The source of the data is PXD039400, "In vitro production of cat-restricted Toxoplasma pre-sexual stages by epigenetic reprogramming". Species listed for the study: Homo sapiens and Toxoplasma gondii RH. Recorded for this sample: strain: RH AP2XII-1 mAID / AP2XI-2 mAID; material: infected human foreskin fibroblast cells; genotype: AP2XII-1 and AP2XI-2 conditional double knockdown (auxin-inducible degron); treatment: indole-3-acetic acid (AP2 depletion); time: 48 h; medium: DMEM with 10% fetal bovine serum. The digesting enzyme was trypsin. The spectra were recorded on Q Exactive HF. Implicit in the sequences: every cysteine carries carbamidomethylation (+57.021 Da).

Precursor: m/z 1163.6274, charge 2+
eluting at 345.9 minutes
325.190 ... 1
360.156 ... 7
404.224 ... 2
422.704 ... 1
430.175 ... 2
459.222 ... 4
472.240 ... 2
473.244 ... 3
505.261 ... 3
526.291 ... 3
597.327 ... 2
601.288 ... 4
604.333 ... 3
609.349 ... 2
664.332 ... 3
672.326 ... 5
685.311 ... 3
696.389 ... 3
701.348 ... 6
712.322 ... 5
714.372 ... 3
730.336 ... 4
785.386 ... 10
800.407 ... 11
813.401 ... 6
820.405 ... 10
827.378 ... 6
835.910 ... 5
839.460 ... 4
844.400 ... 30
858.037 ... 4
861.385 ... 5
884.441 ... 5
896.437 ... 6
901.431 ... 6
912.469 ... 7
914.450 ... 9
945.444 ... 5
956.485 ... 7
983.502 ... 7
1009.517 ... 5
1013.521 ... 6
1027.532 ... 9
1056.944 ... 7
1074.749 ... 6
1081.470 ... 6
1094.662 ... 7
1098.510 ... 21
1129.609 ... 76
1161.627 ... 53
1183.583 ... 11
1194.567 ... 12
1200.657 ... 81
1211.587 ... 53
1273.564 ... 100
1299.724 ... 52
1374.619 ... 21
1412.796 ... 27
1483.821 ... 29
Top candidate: LTQEELEALVAPLVTDVATDAK (0.99)
Mods: none | Chemical formula: C102H172N24O37 | Species: Toxoplasma gondii | Observed mass: 2325.240 Da
Marked peaks: b_3-H2O at 325.190; b_4 at 472.240; y_5 at 505.261; internal PLVTD at 526.291; b_5 at 601.288; y_6 at 604.333; y_7-H2O at 701.348; b_6 at 714.372; y_8 at 820.405; b_8-H2O at 896.437; b_8 at 914.450; b_9-H2O at 1009.517; b_9 at 1027.532; y_11 at 1129.609; y_12 at 1200.657; y_13 at 1299.724; y_14 at 1412.796; y_15 at 1483.821